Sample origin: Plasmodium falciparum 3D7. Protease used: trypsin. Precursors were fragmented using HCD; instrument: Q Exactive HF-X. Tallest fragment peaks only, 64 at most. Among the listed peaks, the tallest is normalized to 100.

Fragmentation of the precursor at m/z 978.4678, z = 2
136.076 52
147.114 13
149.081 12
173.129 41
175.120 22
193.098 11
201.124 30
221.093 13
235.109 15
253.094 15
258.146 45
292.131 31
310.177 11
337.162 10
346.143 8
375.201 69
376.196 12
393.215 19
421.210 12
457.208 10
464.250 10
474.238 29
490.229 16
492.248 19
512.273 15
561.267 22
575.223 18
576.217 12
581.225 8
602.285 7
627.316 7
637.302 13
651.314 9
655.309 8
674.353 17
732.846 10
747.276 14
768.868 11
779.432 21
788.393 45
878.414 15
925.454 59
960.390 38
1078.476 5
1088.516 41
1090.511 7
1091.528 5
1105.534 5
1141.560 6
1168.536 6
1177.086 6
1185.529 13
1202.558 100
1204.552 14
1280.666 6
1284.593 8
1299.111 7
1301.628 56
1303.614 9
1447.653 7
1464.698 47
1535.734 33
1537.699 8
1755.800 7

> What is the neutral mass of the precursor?
Neutral mass: 1954.921 Da; formula: (m/z − 1.00728) × 2.

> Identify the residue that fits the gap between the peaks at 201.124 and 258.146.
Subtraction gives 57.022, which matches the residue mass of glycine (G) (57.021).

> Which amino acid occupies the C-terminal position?
Arginine, R.

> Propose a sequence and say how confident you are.
#1 SLGYAYVNYHNLADAER (confidence 0.99)

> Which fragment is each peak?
{"y10": 1202.558, "y3": 375.201, "y8": 925.454, "y11": 1301.628, "imm. Y": 136.076, "y12": 1464.698, "b3": 258.146, "y7": 788.393, "y9": 1088.516, "a2": 173.129, "y13": 1535.734, "internal GYA": 292.131, "b2": 201.124, "b5-H2O": 474.238, "y5": 561.267, "y1": 175.120, "a4": 393.215, "b5": 492.248, "y6": 674.353, "y4": 490.229, "internal YA": 235.109, "y15²⁺": 878.414, "b6-H2O": 637.302, "y10-NH3": 1185.529, "internal GY": 221.093, "b4": 421.210, "internal GY-CO": 193.098, "a5": 464.250, "y12²⁺": 732.846, "y11²⁺": 651.314, "b6": 655.309, "y11-NH3": 1284.593, "a6": 627.316, "y15": 1755.800, "y12-NH3": 1447.653, "b10": 1168.536}

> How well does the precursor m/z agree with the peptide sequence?
Computed m/z 978.4659, giving +1.9 ppm error.

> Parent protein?
Polyadenylate-binding protein (PF3D7_1224300, Q8I5H4), residues 56 to 72.

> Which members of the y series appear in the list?
y1, y3, y4, y5, y6, y7, y8, y9, y10, y11, y12, y13 and y15.